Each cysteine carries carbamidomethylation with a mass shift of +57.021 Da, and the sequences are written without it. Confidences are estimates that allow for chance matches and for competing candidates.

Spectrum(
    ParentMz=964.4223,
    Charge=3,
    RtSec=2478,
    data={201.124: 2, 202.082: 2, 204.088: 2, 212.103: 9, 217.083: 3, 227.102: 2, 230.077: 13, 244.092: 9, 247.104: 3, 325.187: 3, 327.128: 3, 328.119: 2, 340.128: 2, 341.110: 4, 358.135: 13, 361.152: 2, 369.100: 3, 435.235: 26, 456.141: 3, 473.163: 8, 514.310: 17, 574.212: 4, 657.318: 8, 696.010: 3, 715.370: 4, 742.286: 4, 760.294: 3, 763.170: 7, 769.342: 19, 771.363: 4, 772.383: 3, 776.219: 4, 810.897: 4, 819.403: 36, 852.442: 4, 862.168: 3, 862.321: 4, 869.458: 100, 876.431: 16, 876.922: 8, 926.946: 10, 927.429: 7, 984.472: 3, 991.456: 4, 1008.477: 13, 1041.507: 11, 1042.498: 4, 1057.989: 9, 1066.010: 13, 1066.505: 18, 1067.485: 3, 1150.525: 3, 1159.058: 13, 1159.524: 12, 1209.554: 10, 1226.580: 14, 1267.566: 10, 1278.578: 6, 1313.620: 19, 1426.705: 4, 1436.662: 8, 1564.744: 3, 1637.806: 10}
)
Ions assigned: int(LS) at 201.124, a2 at 202.082, int(NP) at 212.103, int(DT) at 217.083, b2 at 230.077, int(DQ) at 244.092, int(PNL) at 325.187, int(GDPG) at 327.128, b3-H2O at 340.128, b3-NH3 at 341.110, b3 at 358.135, y8++ at 435.235, b4-NH3 at 456.141, b4 at 473.163, y4 at 514.310, b5 at 574.212, y13++ at 657.318, b6-H2O at 742.286, b6 at 760.294, y16-NH3++ at 810.897, y16++ at 819.403, y8-NH3 at 852.442, y8 at 869.458, y17++ at 876.431, y18++ at 926.946, y9 at 984.472, y19++ at 1008.477, y10 at 1041.507, y20++ at 1066.010, y20++ isotope at 1066.505, y21-NH3++ at 1150.525, y22++ at 1209.554, y12 at 1226.580, y13 at 1313.620, y14 at 1426.705, y16 at 1637.806
First choice: NDQDTWDYTNPNLSGQGDPGSNPNKR with an M+1 precursor
ID confidence: fair, 65%
Other candidates: NDQDTWDYTN[+0.9840]PNLSGQGDPGSNPNKR - speculative, 20%
Either deamidation, or the instrument picked a heavier isotope.
Taxon: Homo sapiens; Neutral mass: 2890.245 Da (M+1 peak)

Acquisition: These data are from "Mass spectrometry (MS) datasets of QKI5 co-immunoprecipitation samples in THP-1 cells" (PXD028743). Sample species: Homo sapiens. Sample details: strain: THP-1; material: nuclear lysate; treatment: anti-QKI5 immunoprecipitation. The digestion used trypsin. MS/MS on Q Exactive, fragmentation by HCD.